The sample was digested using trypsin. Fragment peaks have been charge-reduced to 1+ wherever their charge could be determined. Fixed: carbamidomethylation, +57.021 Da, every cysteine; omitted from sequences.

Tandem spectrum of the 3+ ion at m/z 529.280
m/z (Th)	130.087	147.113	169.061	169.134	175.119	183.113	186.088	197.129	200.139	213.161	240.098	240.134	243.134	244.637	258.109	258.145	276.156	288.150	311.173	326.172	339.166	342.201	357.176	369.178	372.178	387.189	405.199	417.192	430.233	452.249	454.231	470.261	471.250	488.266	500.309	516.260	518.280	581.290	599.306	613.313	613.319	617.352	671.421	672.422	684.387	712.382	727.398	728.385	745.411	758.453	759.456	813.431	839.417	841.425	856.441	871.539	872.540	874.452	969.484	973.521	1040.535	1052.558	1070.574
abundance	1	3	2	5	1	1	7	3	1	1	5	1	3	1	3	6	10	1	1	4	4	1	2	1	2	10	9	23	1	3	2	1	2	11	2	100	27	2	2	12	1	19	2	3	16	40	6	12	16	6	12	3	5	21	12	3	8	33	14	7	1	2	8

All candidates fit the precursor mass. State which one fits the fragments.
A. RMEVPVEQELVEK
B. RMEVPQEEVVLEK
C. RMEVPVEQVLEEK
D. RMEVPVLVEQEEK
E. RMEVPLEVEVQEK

C, namely RMEVPVEQVLEEK. b and y ions matched in the spectrum: 14 for A, 9 for B, 16 for C, 11 for D and 8 for E.

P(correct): 0.99
Marked peaks: 130.087 -> y1-17 | 147.113 -> y1 | 169.134 -> int(VP-28) | 197.129 -> int(VP) | 213.161 -> int(VL) | 240.098 -> int(EQ-18) | 243.134 -> int(LE) | 258.109 -> int(EQ) | 258.145 -> y2-18 | 276.156 -> y2 | 288.150 -> b2 | 326.172 -> int(EVP) | 339.166 -> int(VEQ-18) | 342.201 -> int(VLE) | 357.176 -> int(VEQ) | 372.178 -> int(LEE) | 387.189 -> y3-18 | 405.199 -> y3 | 417.192 -> b3 | 454.231 -> int(PVEQ) | 470.261 -> int(EQVL) | 488.266 -> a4 | 516.260 -> b4 | 518.280 -> y4 | 613.313 -> b5 | 617.352 -> y5 | 684.387 -> a6 | 712.382 -> b6 | 727.398 -> y6-18 | 728.385 -> y6-17 | 745.411 -> y6 | 813.431 -> a7 | 841.425 -> b7 | 856.441 -> y7-18 | 874.452 -> y7 | 969.484 -> b8 | 973.521 -> y8 | 1052.558 -> y9-18 | 1070.574 -> y9